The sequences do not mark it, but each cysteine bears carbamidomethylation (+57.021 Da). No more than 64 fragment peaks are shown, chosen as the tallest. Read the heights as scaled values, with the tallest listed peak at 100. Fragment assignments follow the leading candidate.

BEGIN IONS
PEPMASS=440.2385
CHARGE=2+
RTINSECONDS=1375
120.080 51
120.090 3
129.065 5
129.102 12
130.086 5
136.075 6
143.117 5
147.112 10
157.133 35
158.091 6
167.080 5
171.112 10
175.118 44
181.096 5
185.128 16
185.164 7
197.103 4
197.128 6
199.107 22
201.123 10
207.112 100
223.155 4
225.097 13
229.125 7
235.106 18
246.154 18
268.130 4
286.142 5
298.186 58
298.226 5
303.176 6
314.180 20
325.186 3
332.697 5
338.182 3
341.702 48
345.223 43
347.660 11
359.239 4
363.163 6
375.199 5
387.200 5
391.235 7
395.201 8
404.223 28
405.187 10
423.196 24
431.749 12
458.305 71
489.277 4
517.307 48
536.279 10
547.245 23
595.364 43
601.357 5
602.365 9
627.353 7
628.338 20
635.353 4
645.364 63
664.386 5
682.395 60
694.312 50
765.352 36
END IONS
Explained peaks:
175.118: y1 +R
303.176: y2 +Q
404.223: y3 +T
517.307: y4 +L
645.364: y5 +Q
235.106: b2 +SF
363.163: b3 +Q
158.091: y1-NH3
387.200: y3-NH3
627.353: y5-H2O
628.338: y5-NH3
314.180: y5-H2O++
207.112: a2
120.080: imm F
Sequences that fit:
* SFQLTQR 0.98
Modifications: none; Elemental formula: C38H62N12O12; Theoretical neutral mass: 878.4610 Da; Precursor mass error: +1.6 ppm; Explained intensity: 35%; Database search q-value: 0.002; Precursor neutral mass: 878.462 Da; Order taken from the database: S1-F2

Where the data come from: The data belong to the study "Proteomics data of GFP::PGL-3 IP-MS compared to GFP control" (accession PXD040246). Sample origin: Caenorhabditis elegans. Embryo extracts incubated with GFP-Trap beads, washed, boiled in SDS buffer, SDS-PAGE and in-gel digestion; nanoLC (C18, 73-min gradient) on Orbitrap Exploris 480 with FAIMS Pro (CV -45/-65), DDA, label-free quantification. The digestion used trypsin. Fragmentation: HCD; instrument: Orbitrap Exploris 480.